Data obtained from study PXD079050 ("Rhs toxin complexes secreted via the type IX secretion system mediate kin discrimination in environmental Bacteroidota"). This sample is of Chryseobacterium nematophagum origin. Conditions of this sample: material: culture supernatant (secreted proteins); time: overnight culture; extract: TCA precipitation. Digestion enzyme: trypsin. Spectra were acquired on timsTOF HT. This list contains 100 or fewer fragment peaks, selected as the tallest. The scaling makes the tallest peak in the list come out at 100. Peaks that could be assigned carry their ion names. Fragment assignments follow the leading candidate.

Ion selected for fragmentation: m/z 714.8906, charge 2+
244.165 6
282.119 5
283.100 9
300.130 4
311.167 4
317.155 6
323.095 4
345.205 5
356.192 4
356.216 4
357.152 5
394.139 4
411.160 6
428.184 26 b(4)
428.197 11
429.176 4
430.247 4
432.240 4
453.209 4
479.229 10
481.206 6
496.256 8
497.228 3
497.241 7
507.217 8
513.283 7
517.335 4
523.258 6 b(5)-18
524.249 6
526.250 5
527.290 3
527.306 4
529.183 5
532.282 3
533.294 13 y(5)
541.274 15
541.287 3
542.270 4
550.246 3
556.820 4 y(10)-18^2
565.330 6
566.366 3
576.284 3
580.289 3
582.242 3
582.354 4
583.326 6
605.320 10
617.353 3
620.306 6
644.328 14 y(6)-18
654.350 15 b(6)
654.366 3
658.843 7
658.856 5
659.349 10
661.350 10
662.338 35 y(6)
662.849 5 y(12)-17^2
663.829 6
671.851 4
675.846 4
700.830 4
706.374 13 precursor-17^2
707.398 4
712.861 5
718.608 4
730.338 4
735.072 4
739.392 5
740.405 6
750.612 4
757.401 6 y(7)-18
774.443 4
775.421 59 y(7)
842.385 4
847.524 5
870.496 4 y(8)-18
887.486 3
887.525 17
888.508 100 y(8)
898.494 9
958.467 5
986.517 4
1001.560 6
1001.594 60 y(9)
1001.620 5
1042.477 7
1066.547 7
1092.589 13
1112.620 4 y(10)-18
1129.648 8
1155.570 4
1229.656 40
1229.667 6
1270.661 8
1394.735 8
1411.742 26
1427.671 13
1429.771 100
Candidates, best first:
1. SNPELLIEPTSTK - 0.90
Modifications: none | Explained intensity: 36% | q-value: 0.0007 | Precursor neutral mass: 1427.767 Da
Further peaks fit a co-eluting peptide: ISHDEFLAELKK/2 at m/z 715.39, with b(4) 453.209, y(4) 517.335, b(10) 1155.570, y(10) 1229.656